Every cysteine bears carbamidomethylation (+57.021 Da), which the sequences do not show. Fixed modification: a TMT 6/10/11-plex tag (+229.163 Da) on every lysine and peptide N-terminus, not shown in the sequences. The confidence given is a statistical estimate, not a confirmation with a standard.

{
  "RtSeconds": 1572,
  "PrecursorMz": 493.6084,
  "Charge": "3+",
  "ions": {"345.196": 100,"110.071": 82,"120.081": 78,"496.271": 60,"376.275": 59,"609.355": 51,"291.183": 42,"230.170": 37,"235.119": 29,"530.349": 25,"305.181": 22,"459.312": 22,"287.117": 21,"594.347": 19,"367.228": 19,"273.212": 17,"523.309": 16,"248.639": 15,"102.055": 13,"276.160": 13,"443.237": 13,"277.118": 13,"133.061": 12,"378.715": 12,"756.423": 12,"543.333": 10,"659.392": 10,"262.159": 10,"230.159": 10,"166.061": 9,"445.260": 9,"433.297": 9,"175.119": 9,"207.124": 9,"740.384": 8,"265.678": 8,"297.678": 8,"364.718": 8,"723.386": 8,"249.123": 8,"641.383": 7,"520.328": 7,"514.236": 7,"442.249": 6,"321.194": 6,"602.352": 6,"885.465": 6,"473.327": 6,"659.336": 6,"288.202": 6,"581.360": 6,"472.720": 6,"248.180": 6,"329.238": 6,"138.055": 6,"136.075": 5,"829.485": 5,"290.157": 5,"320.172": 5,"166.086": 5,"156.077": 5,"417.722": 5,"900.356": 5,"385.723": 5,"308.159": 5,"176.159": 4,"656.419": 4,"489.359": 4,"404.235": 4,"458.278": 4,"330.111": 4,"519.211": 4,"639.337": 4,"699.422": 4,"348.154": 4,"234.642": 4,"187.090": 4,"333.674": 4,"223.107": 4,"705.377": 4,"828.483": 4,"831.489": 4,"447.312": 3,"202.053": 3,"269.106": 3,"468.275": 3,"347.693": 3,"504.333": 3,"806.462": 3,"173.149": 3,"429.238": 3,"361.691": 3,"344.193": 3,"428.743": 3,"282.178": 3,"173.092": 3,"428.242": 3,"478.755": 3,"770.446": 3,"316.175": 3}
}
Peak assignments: 110.071: immonium H, 120.081: immonium F, 496.271: b2, 376.275: y1, 609.355: b3, 230.170: cleaved tag, 530.349: y3-CH4SO, 305.181: b3^2+, 459.312: y2-CH4SO, 594.347: y3, 367.228: b1, 523.309: y2, 248.639: b2^2+, 102.055: immonium E, 443.237: b5^2+, 277.118: internal FE, 378.715: b4^2+, 756.423: b4, 659.392: y4-CH4SO, 262.159: y2^2+, 230.159: y2-CH4SO^2+, 265.678: y3-CH4SO^2+, 297.678: y3^2+, 723.386: y4, 249.123: internal FE-CO, 885.465: b5, 581.360: a3, 348.154: internal FEA, 705.377: y4-H2O, 468.275: a2, 806.462: y5-CH4SO, 478.755: b6^2+
Best candidate: HEIFEAM[+15.9949]K [confident, 99%]
Mods: oxidation on M7
Chemical formula: C61[13C]8H109N13[15N]2O18S
Error: +2.0 ppm
Share of listed intensity explained: 55%
Cleavages seen: 7 of 7
Precursor neutral mass: 1477.803 Da

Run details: Sample origin: Oceanidesulfovibrio marinus. Conditions of this sample: run type: fraction series; strain: CS1; material: cells. The digesting enzyme was trypsin. For these measurements the instrument was Q Exactive Plus and fragmentation was done by HCD.